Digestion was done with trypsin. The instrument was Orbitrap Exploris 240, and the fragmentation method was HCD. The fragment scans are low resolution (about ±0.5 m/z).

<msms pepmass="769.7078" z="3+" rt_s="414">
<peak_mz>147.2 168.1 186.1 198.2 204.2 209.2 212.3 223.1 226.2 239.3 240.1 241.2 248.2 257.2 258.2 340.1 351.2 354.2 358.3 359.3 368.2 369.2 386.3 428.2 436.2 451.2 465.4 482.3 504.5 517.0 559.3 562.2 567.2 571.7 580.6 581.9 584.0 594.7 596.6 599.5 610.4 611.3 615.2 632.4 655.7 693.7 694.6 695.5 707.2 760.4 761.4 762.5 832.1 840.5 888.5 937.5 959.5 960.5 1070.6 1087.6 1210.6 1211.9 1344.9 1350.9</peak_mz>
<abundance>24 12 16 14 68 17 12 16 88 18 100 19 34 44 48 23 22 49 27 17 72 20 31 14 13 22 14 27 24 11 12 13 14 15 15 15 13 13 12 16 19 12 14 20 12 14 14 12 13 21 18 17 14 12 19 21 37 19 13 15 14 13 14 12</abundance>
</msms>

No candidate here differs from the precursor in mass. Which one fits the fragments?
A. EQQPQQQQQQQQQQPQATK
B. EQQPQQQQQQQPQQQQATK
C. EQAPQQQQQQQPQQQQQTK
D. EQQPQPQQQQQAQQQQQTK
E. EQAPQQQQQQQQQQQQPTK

(D)
A count of matched b and y ions gives 5 for A, 5 for B, 7 for C, 11 for D and 3 for E.

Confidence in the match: confident, 99%
Fragment matches:
y1: 147.2
b2-H2O: 240.1
y2: 248.2
b2: 258.2
y3-H2O or a3: 358.3
b3-H2O: 368.2
b3-H2O 13C: 369.2
b3: 386.3
y10-H2O^2+: 599.5
y5: 632.4
y6: 760.4
y7: 888.5
y8: 959.5
y8 13C: 960.5
y9: 1087.6